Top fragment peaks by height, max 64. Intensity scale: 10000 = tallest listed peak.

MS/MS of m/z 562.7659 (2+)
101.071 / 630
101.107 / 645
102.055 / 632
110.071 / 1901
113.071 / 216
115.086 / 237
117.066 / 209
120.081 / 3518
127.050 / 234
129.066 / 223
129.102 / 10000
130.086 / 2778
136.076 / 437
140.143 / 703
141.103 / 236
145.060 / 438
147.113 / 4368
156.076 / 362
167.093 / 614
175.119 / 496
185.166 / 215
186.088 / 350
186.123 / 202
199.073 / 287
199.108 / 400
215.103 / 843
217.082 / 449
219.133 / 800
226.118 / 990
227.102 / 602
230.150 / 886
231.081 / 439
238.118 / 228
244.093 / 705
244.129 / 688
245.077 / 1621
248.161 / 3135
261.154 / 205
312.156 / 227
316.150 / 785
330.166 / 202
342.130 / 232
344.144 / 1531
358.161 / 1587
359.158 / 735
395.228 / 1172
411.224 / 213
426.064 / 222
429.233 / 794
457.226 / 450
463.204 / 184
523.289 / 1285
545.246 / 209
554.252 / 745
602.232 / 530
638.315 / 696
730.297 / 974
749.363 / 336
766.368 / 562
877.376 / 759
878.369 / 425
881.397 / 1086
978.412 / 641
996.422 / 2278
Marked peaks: 147.113 y1 +K; 248.161 y2 +T; 395.228 y3 +F; 523.289 y5 +GA; 638.315 y6 +D; 766.368 y7 +Q; 881.397 y8 +D; 996.422 y9 +D; 244.129 b2 +KD; 359.158 b3 +D; 602.232 b5 +QD; 730.297 b7 +GA; 877.376 b8 +F; 978.412 b9 +T; 129.102 y1-H2O; 130.086 y1-NH3; 230.150 y2-H2O; 226.118 b2-H2O; 227.102 b2-NH3; 342.130 b3-NH3; 101.107 a1; 554.252 parent-NH3 2+; 129.066 int. GA; 244.093 int. DQ; 101.071 imm(Q); 120.081 imm(F)
Sequence: KDDQDGAFTK (prob. 99%)
Modified residues: none; Monoisotopic mass: 1123.5146 Da; Bond coverage: 8 of 9; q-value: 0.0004; Taxon: Homo sapiens; Order taken from the database: G6-A7

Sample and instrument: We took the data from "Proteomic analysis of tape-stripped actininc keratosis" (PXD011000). Source species: Homo sapiens. Tape-stripped stratum corneum; RapiGest extraction with sonication and heating, TCEP reduction, iodoacetamide alkylation, trypsin digestion, Oasis HLB desalting; label-free LC-MS/MS on Q Exactive. Recorded for this sample: material: skin stratum corneum (tape strip); clinical group: actinic keratosis lesion. Cleavage enzyme: trypsin. Spectra were recorded on Q Exactive using HCD fragmentation.